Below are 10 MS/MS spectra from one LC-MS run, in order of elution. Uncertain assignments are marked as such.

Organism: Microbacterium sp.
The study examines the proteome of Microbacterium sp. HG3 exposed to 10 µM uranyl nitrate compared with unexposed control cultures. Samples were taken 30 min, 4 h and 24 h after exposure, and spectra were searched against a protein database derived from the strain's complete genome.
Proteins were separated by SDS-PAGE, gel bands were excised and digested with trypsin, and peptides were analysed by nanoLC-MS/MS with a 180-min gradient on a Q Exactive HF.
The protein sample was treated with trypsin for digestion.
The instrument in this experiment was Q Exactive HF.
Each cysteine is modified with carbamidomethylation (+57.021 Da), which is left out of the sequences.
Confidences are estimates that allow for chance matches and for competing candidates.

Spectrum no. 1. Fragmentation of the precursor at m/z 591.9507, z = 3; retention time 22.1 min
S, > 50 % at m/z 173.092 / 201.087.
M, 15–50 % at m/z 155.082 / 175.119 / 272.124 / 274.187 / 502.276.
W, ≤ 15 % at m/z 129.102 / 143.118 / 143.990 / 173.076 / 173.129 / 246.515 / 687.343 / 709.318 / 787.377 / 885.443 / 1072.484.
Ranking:
1. AEAEADAERITDQAQR	fairly high, 90%
Modifications: none | Bond coverage: 5 of 15 | Measured neutral mass: 1772.830 Da
Ions assigned:
mz,ion
173.09,a2
175.12,y1
201.09,b2
272.12,b3
502.28,y4
687.34,y12++
787.38,y14++

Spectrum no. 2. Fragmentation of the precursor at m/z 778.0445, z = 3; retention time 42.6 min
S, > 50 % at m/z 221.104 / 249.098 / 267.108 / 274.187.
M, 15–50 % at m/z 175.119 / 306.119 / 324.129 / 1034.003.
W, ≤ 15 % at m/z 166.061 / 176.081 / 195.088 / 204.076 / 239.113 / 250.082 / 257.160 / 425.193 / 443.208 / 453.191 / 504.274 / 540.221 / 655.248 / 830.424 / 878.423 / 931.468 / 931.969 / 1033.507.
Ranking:
1. EHGFSDAQLAELRGTSETEVR	fairly high, 90%
Modifications: none | Bond coverage: 8 of 20 | Measured neutral mass: 2331.112 Da
Ions assigned:
mz,ion
175.12,y1
195.09,int. HG
239.11,a2
249.10,b2-H2O
257.16,y2-NH3
267.11,b2
274.19,y2
306.12,b3-H2O
324.13,b3
453.19,b4-H2O
504.27,y4
540.22,b5-H2O
655.25,b6-H2O
830.42,y15++
878.42,y8
931.47,y17++
931.97,y17++ 13C
1033.51,y19++
1034.00,y19++ 13C

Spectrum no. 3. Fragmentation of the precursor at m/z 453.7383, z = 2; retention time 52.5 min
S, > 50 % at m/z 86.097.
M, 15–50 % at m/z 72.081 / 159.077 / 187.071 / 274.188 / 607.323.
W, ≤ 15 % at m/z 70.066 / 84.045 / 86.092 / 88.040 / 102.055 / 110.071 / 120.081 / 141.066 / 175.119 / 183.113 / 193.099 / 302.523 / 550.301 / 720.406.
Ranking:
1. DALGFEVR	high, 99%
Modifications: none | Bond coverage: 5 of 7 | Measured neutral mass: 905.462 Da
Ions assigned:
mz,ion
72.08,immonium V
84.05,immonium E-H2O
86.10,immonium L/I
88.04,a1
102.06,immonium E
120.08,immonium F
159.08,a2
175.12,y1
187.07,b2
274.19,y2
550.30,y4
607.32,y5
720.41,y6

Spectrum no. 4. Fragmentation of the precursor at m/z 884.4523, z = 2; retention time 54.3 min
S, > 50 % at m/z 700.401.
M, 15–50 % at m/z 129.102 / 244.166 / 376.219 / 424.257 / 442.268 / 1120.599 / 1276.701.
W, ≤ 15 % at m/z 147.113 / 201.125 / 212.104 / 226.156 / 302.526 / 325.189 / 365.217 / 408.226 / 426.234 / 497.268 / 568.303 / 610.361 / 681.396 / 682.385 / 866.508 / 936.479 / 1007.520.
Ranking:
1. ESM(ox)KGVLADIQSGAFAK	fairly high, 90%
Modifications: oxidation on M3 | Bond coverage: 6 of 16 | Protein: Ketol-acid reductoisomerase (ilvC, A0ACD4B1R5) | Measured neutral mass: 1766.890 Da
Ions assigned:
mz,ion
129.10,y1-H2O
147.11,y1
201.13,y2-NH3
365.22,y3
936.48,y9
1007.52,y10
1120.60,y11
1276.70,y13

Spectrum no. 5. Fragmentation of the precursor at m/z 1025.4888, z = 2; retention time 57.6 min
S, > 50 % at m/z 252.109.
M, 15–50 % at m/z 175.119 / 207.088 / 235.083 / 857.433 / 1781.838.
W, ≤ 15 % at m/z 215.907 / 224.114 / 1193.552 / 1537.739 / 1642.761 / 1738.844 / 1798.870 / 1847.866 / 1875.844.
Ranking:
1. HNPFYTNYRPQFYFR	low, 60%
Measured neutral mass: 2048.963 Da
Ions assigned:
mz,ion
175.12,y1
224.11,a2
235.08,b2-NH3
252.11,b2
857.43,y6
1193.55,b9
1537.74,y11-NH3
1781.84,y13-NH3
1798.87,y13
1847.87,a14
1875.84,b14

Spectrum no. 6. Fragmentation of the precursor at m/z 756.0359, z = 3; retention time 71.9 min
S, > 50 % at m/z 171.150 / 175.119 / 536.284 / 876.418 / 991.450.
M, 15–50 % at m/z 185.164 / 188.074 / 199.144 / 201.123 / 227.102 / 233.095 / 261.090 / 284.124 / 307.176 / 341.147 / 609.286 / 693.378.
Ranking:
1. VVEYGTADDVILDPQDPYTR	fairly high, 90%
Modifications: none | Bond coverage: 5 of 19 | Measured neutral mass: 2265.086 Da
Ions assigned:
mz,ion
171.15,a2
175.12,y1
199.14,b2
341.15,int. DPQ
536.28,y4
876.42,y7
991.45,y8

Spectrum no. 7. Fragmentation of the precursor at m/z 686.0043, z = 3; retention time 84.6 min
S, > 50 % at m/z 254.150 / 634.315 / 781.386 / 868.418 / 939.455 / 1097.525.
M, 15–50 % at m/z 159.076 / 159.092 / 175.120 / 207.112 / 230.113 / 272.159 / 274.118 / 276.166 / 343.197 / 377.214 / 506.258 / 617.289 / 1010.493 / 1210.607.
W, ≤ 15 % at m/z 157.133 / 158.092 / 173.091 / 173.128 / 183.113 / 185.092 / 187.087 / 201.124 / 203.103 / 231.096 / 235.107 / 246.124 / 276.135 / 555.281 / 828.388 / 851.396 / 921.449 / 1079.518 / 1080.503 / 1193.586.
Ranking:
1. ASLATESWLSAASFQETTR	high, 99%
Modifications: none | Bond coverage: 14 of 18 | Measured neutral mass: 2054.991 Da
Ions assigned:
mz,ion
158.09,y1-NH3
159.08,b2
159.09,immonium W
173.09,int. AT
173.13,int. SL-CO
175.12,y1
183.11,int. SL-H2O
185.09,int. TT-H2O
201.12,int. SL
203.10,int. TT
207.11,int. SF-CO
230.11,int. SAA
231.10,int. TE
235.11,int. SF
246.12,int. SW-CO
254.15,b3-H2O
272.16,b3
274.12,int. SW
276.14,int. FQ
276.17,y2
343.20,b4
377.21,y3
506.26,y4
555.28,b6-H2O
617.29,y5-NH3
634.32,y5
781.39,y6
828.39,b8-H2O
851.40,y7-NH3
868.42,y7
921.45,y8-H2O
939.46,y8
1010.49,y9
1079.52,y10-H2O
1080.50,y10-NH3
1097.53,y10
1193.59,y11-NH3
1210.61,y11

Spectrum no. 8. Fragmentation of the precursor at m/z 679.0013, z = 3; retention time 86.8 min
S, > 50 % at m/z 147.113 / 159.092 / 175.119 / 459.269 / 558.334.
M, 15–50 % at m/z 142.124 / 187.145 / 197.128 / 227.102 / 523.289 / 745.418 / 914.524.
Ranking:
1. QVSPSDADTGYGLWVLGNR	low, 60%
Measured neutral mass: 2033.982 Da
Ions assigned:
mz,ion
159.09,immonium W
175.12,y1
459.27,y4
558.33,y5
914.52,y8

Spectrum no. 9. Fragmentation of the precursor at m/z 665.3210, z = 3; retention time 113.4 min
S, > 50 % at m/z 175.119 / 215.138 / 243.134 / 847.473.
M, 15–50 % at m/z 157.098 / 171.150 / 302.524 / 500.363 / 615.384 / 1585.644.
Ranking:
1. LEITDDMDDVTMDLLVR	fairly high, 90%
Modifications: none | Bond coverage: 4 of 16 | Measured neutral mass: 1992.941 Da
Ions assigned:
mz,ion
175.12,y1
215.14,a2
243.13,b2
615.38,y5
847.47,y7

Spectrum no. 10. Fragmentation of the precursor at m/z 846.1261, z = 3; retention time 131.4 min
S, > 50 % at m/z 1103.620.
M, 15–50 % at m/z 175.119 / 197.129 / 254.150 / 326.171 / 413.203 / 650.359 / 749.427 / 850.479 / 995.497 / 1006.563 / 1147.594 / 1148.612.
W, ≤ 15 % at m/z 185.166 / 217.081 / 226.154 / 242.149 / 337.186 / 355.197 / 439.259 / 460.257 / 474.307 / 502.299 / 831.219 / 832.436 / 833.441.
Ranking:
1. AGLFLAMQYPVEIPGVTVTNFLR	fairly high, 90%
Modifications: none | Bond coverage: 10 of 22 | Measured neutral mass: 2535.356 Da
Ions assigned:
mz,ion
175.12,y1
197.13,int. PV
242.15,b3
254.15,int. PGV
326.17,int. PVE
355.20,int. PGVT
474.31,a5
502.30,b5
650.36,y5
749.43,y6
832.44,b8
833.44,y7-NH3
850.48,y7
995.50,b9
1006.56,y9
1103.62,y10